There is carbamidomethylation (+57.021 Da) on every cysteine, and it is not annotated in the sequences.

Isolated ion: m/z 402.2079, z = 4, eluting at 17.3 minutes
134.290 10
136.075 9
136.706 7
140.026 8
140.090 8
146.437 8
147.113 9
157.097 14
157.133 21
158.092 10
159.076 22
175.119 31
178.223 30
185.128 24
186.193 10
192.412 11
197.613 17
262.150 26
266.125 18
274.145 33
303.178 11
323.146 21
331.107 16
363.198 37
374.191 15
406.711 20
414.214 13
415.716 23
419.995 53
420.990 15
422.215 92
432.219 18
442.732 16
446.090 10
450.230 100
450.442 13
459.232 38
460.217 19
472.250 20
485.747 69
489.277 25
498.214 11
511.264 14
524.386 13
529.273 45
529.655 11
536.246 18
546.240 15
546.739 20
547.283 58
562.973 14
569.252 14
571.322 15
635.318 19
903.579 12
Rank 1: LAVHHQGSASAPSTSR, probability 0.99
Cleavages seen: 7 of 15 | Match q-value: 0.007 | Taxon: Homo sapiens | Observed mass: 1604.802 Da | Residues whose order the peaks leave open: L1-A2, V3-S8, A9-A11
Peak annotations: {"175.119": "y1", "262.150": "y2", "363.198": "y3", "450.230": "y4", "547.283": "y5", "274.145": "y5++", "185.128": "b2", "415.716": "b8++", "158.092": "y1-NH3", "432.219": "y4-H2O", "529.273": "y5-H2O", "406.711": "b8-H2O++", "485.747": "b10-H2O++", "157.133": "a2", "159.076": "internal-SA", "266.125": "internal-HQ", "323.146": "internal-HQG", "374.191": "internal-VHH"}

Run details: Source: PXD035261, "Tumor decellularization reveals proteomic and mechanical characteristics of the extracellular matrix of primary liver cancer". The sample derives from Homo sapiens. The study characterizes the extracellular matrix of primary liver cancers (hepatocellular carcinoma and cholangiocarcinoma) by decellularizing tumor and adjacent liver tissue and profiling the matrix proteome, alongside mechanical testing. Tumor and adjacent non-tumor matrix scaffolds from patients were analyzed by label-free proteomics, some with repeat injections. Proteins were subjected to digestion with trypsin. Run on Orbitrap Fusion Lumos, fragmented with HCD.